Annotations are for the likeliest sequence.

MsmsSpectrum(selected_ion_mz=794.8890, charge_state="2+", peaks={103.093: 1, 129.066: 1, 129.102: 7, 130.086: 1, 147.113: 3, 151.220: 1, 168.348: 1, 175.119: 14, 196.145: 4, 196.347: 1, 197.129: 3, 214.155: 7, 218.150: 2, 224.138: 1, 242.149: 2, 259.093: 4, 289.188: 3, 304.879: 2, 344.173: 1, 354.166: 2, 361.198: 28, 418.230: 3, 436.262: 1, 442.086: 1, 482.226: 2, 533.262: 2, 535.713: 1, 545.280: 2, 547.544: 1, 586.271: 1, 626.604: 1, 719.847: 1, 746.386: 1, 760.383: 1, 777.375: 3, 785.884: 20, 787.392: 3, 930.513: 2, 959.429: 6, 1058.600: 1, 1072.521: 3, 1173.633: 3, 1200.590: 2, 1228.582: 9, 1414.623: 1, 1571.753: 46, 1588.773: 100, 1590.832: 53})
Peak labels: {"y1": 175.119, "a2": 214.155, "b2-H2O": 224.138, "b2": 242.149, "y2-NH3": 344.173, "b3-NH3": 354.166, "y2": 361.198, "b4-H2O": 482.226, "y8^2": 545.280, "y4-H2O": 586.271, "y5": 760.383, "precursor-H2O^2": 785.884, "y7-NH3": 959.429, "y8-NH3": 1072.521, "y9-H2O": 1200.590, "b10": 1228.582, "precursor": 1588.773}
Suggested sequence: QIEEISERNEWR - 90%
Modifications: none; Formula: C67H105N21O24; Calculated monoisotopic mass: 1587.7641 Da; Precursor mass error: -0.4 ppm; Intensity explained: 56%; Backbone bonds with an ion: 5 of 11; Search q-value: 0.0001; Measured neutral mass: 1587.763 Da

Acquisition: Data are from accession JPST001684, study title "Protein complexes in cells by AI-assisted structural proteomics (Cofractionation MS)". Species sampled: Bacillus subtilis subsp. subtilis str. 168. Recorded for this sample: strain: 168. Protease used: trypsin. MS instrument: Q Exactive.